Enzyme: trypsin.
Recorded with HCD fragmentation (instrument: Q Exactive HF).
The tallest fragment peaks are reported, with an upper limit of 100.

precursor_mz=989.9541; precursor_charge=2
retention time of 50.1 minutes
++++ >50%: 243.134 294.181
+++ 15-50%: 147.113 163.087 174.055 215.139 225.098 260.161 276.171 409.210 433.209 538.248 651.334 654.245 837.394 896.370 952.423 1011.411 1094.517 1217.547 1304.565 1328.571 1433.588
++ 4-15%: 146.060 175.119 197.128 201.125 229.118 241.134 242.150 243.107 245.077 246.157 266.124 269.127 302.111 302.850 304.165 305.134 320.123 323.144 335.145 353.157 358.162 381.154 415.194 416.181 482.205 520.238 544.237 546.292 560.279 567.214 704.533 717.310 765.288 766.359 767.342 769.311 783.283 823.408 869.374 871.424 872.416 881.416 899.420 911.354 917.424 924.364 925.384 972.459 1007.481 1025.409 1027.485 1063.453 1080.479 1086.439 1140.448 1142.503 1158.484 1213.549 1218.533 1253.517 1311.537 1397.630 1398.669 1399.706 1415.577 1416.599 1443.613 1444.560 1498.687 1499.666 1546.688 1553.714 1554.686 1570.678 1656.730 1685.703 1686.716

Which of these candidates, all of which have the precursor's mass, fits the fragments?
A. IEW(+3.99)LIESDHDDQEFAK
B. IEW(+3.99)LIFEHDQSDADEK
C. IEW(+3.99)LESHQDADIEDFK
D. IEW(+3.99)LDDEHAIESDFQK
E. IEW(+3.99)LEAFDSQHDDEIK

Candidate C: IEW(+3.99)LESHQDADIEDFK. Ion types: b and y; matched: 6 for A, 6 for B, 23 for C, 6 for D and 7 for E.

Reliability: 90%
Fragment matches:
147.113,y1
294.181,y2
409.210,y3
538.248,y4
651.334,y5
766.359,y6
837.394,y7
952.423,y8
1080.479,y9
1217.547,y10
1304.565,y11
717.310,y12²⁺
1546.688,y13
243.134,b2
433.209,b3
546.292,b4
899.420,b7
1027.485,b8
1142.503,b9
1213.549,b10
1328.571,b11
1570.678,b13
1685.703,b14
276.171,y2-H2O
520.238,y4-H2O
1063.453,y9-NH3
1416.599,y12-NH3
415.194,b3-H2O
881.416,b7-H2O
1311.537,b11-NH3
215.139,a2
871.424,a7
201.125,int. DI-CO
225.098,int. SH
229.118,int. DI
245.077,int. ED
266.124,int. HQ
302.111,int. EW(+3.99)-H2O
304.165,int. W(+3.99)L
320.123,int. EW(+3.99)
335.145,int. SHQ-H2O
353.157,int. SHQ
358.162,int. DIE